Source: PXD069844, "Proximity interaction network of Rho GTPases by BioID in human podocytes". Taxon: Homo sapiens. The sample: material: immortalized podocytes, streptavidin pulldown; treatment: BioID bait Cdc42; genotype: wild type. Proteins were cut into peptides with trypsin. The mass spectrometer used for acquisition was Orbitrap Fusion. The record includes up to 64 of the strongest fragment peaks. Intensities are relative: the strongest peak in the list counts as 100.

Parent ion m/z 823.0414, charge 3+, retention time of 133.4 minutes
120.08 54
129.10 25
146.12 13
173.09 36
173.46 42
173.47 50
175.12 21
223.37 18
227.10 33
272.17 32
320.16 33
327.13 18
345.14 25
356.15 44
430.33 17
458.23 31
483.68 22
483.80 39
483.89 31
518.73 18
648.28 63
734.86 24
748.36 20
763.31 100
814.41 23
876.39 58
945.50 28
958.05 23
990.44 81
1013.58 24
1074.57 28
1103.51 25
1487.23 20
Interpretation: TAFLAEDFNPEEINLDC[Carboxymethyl]TNPR
Confidence: 99%
Alternatives: none
Mods: carboxymethylation on C17
Molecular formula: C106H159N27O39S
Precursor mass error: +0.6 ppm
Explained intensity: 53%
Bond coverage: 10 of 20
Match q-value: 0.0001
Neutral mass: 2466.102 Da
Matched peaks: 175.12 y1 | 272.17 y2 | 648.28 y5 | 763.31 y6 | 876.39 y7 | 990.44 y8 | 1103.51 y9 | 173.09 b2 | 320.16 b3 | 748.36 b7 | 227.10 internal PE | 356.15 internal PEE | 120.08 imm F